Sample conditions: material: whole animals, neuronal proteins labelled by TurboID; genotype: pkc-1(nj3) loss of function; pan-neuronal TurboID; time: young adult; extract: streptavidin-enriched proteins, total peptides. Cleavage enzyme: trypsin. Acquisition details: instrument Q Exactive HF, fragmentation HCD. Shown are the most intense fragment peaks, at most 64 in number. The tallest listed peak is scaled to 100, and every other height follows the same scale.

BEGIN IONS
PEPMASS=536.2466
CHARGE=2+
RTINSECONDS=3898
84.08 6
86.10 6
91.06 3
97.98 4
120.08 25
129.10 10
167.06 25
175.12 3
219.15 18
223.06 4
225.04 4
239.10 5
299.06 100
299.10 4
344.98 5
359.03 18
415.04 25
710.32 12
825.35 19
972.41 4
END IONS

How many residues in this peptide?
9 residues in total.

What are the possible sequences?
1. VFDGNNSYR, very strong

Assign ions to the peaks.
120.08	immonium F
175.12	y_1
219.15	a_2
710.32	y_6
825.35	y_7
972.41	y_8